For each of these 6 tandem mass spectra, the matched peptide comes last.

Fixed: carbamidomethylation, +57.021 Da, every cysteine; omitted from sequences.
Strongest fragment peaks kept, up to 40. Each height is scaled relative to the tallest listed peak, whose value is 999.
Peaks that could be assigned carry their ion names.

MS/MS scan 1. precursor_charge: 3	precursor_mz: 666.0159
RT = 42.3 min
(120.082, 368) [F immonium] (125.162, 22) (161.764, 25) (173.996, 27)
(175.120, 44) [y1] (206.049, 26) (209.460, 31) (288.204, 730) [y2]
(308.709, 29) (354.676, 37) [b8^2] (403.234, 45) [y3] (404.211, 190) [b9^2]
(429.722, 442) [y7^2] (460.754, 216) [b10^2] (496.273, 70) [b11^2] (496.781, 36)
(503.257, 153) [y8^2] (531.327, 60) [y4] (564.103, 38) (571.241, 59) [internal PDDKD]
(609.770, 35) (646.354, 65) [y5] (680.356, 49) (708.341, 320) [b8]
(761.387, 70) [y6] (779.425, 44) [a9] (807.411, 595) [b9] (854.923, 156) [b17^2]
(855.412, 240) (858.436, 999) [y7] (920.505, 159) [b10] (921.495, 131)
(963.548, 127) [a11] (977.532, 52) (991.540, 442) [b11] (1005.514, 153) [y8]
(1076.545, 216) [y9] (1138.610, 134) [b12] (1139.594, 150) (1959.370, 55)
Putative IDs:
  [Gln->pyro-Glu]-QARPGSGAVLAFPDDKDLR 0.99
Elemental formula: C87H138N26O28
Precursor mass error: +4.2 ppm
Share of listed intensity explained: 86%
Source protein: Kinesin-like protein KIF25 (KIF25, Q9UIL4)
Observed mass: 1995.026 Da

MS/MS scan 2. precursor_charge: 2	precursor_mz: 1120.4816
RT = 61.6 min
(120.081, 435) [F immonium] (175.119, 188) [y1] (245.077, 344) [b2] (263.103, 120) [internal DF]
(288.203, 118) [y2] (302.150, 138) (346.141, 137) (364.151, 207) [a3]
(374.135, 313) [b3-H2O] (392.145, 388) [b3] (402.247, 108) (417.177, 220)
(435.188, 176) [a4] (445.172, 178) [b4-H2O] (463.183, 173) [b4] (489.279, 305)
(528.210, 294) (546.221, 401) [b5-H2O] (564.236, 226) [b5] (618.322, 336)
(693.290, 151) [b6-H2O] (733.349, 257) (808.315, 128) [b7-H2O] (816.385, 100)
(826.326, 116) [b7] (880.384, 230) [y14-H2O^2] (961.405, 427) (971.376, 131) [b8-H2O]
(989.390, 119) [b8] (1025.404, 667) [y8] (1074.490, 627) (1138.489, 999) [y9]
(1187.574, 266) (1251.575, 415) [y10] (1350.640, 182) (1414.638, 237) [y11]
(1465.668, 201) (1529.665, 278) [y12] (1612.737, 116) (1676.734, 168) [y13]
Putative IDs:
  EDFATFDYILCMDESN[Deamidated]LR 0.99
Elemental formula: C97H142N22O35S2
Precursor mass error: +1.7 ppm
Share of listed intensity explained: 65%
Source protein: Low molecular weight phosphotyrosine protein phosphatase (ACP1, P24666)
Observed mass: 2238.949 Da

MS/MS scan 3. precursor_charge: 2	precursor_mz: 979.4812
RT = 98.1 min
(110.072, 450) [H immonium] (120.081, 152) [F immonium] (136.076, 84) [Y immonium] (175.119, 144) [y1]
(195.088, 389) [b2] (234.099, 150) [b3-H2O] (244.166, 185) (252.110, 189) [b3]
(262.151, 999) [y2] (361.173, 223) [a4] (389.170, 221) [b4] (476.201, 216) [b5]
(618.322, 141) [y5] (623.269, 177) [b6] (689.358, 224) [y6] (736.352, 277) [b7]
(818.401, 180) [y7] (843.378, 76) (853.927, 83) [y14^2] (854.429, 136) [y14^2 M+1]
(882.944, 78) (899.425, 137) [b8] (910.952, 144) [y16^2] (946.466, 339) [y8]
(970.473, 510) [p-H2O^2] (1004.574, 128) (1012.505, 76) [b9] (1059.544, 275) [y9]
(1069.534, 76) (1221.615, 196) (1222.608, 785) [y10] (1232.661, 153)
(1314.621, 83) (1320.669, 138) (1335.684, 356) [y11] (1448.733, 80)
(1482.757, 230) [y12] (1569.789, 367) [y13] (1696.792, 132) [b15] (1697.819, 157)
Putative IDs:
  HGGHSFIYLQEALQDSR 0.99
Elemental formula: C86H128N26O27
Precursor mass error: +1.9 ppm
Share of listed intensity explained: 85%
Source protein: E3 ubiquitin-protein ligase TRIM71 (TRIM71, Q2Q1W2)
Observed mass: 1956.948 Da

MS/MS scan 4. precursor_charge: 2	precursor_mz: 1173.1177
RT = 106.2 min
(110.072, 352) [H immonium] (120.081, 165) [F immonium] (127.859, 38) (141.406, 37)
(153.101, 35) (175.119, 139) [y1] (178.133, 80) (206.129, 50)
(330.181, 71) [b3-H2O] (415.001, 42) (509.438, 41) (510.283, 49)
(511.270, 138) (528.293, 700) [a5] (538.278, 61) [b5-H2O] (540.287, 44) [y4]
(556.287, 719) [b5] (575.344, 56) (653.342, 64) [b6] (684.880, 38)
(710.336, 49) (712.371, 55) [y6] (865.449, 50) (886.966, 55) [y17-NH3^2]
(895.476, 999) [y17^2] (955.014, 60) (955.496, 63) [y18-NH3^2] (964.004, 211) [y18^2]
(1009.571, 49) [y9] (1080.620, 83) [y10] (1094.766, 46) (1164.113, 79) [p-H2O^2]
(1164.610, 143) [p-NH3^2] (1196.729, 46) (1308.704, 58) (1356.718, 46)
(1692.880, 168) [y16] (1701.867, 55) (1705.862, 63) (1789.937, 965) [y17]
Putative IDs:
  LSFAHPPSAEVEAIALATLHDR 0.90
Elemental formula: C105H165N29O32
Precursor mass error: +1.4 ppm
Share of listed intensity explained: 83%
Source protein: Phosphoribosylformylglycinamidine synthase (PFAS, O15067)
Observed mass: 2344.221 Da

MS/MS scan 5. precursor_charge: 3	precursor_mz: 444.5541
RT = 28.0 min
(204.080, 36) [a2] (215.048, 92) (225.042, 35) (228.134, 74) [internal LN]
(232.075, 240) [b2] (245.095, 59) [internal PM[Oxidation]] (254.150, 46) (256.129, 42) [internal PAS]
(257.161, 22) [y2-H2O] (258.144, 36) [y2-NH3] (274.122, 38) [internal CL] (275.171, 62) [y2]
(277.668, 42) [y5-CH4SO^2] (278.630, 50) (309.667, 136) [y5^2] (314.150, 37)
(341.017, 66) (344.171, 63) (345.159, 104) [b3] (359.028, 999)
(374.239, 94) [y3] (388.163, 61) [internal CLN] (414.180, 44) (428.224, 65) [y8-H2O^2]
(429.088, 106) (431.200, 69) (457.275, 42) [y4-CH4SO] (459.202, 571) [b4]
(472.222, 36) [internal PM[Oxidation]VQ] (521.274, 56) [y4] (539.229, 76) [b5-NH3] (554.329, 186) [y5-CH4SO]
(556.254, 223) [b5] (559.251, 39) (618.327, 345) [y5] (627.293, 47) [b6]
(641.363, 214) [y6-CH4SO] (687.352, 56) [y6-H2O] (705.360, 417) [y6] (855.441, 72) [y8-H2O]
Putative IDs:
  ACLNPASPM[Oxidation]VQK 0.99
Elemental formula: C55H94N16O18S2
Precursor mass error: +2.3 ppm
Share of listed intensity explained: 68%
Source protein: C-X-C motif chemokine 3 (CXCL3, P19876)
Observed mass: 1330.640 Da

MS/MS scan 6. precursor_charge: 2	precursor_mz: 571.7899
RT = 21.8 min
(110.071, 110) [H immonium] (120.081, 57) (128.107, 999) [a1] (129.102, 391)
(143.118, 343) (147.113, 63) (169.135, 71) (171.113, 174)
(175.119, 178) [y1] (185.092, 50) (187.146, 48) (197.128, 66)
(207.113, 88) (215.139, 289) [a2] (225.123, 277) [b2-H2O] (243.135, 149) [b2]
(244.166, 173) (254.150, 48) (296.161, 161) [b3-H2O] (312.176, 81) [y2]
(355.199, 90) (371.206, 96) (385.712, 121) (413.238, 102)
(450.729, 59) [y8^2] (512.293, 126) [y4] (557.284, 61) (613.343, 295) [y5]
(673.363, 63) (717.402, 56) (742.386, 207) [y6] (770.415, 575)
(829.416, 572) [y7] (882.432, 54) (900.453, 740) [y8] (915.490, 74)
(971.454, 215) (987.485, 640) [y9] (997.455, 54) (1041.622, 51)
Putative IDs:
  [Acetyl]-LSASETSLHR 0.90
Elemental formula: C47H79N15O18
Precursor mass error: -6.6 ppm
Share of listed intensity explained: 61%
Source protein: Early endosome antigen 1 (EEA1, Q15075)
Observed mass: 1141.565 Da

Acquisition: The sample was taken from Homo sapiens. Peptides were generated by digestion with trypsin. Fragmented by HCD.